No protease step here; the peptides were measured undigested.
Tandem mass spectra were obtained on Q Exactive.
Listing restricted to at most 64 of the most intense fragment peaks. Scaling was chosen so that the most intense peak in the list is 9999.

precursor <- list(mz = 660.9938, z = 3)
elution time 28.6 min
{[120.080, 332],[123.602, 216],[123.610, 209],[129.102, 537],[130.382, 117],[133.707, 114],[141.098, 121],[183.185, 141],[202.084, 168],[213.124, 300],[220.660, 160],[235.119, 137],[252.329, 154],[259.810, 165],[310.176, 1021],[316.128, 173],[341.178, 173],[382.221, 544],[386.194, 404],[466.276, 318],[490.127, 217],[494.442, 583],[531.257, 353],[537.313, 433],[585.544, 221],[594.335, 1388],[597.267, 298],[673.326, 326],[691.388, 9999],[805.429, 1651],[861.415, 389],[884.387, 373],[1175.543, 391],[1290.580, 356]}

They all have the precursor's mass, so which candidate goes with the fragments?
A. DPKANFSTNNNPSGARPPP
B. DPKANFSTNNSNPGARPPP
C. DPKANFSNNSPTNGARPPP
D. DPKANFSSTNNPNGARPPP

Answer: B
Matched ions (b and y): 8 for A, 11 for B, 7 for C and 8 for D.

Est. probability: 0.99
Fragment annotation:
immonium F	120.080
internal NS	202.084
y2	213.124
y3	310.176
b3	341.178
internal PGAR	382.221
y4	466.276
y5	537.313
y6	594.335
b6	673.326
y7	691.388
y8	805.429
b8	861.415
b12	1290.580